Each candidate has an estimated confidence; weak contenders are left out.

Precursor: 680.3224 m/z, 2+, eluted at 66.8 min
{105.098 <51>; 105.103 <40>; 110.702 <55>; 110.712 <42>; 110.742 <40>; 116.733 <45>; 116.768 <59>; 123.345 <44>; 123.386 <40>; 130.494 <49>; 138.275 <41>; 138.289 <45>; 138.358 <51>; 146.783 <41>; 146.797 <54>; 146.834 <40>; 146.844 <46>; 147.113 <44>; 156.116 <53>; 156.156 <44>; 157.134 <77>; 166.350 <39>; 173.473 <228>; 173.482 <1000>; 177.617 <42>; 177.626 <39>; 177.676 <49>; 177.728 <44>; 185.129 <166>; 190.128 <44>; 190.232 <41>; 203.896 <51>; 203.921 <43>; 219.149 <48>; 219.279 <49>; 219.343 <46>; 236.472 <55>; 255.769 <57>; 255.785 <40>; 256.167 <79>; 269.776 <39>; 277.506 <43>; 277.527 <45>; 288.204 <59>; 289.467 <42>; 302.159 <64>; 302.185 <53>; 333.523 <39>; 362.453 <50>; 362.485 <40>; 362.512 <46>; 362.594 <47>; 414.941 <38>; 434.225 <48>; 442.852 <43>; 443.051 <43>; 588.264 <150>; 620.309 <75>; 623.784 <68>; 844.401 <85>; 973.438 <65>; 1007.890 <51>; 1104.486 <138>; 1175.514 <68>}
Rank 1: LAAMESHWETGK [firm]
Elemental formula: C59H90N16O19S
Calculated mass: 1358.6289 Da
Error: +1.0 ppm
Share of listed intensity explained: 23%
Bonds covered: 8 of 11
Protein: Cytochrome d ubiquinol oxidase, subunit I (cydA, Q726A2)
Protein's organism: Nitratidesulfovibrio vulgaris
Observed mass: 1358.630 Da
Annotated peaks:
{105.098 <51> ?; 105.103 <40> ?; 110.702 <55> ?; 110.712 <42> ?; 110.742 <40> ?; 116.733 <45> ?; 116.768 <59> ?; 123.345 <44> ?; 123.386 <40> ?; 130.494 <49> ?; 138.275 <41> ?; 138.289 <45> ?; 138.358 <51> ?; 146.783 <41> ?; 146.797 <54> ?; 146.834 <40> ?; 146.844 <46> ?; 147.113 <44> y1; 156.116 <53> ?; 156.156 <44> ?; 157.134 <77> a2; 166.350 <39> ?; 173.473 <228> ?; 173.482 <1000> ?; 177.617 <42> ?; 177.626 <39> ?; 177.676 <49> ?; 177.728 <44> ?; 185.129 <166> b2; 190.128 <44> ?; 190.232 <41> ?; 203.896 <51> ?; 203.921 <43> ?; 219.149 <48> ?; 219.279 <49> ?; 219.343 <46> ?; 236.472 <55> ?; 255.769 <57> ?; 255.785 <40> ?; 256.167 <79> b3; 269.776 <39> ?; 277.506 <43> ?; 277.527 <45> ?; 288.204 <59> ?; 289.467 <42> ?; 302.159 <64> ?; 302.185 <53> ?; 333.523 <39> ?; 362.453 <50> ?; 362.485 <40> ?; 362.512 <46> ?; 362.594 <47> ?; 414.941 <38> ?; 434.225 <48> y4; 442.852 <43> ?; 443.051 <43> ?; 588.264 <150> y10++; 620.309 <75> y5; 623.784 <68> y11++; 844.401 <85> y7; 973.438 <65> y8; 1007.890 <51> ?; 1104.486 <138> y9; 1175.514 <68> y10}

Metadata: Sample: Nitratidesulfovibrio vulgaris str. Hildenborough. Cell pellets freeze-thaw lysed, deoxycholate, DTT/IAA, in-solution trypsin digestion, BSA spike, C18 ziptip desalting; nanoLC C18 120-min gradient, Orbitrap Fusion positive mode, CID MS2 in ion trap, label-free. The sample: strain: Hildenborough DSM 644; material: whole cell pellet; treatment: no sulfamethoxazole; dose: 0 µM; medium: hydrogen, acetate, sulfate; time: day 31, late stationary phase; extract: tryptic digest of crude extract. Protein digestion was performed with trypsin. How were the spectra acquired? On Orbitrap Fusion, using HCD.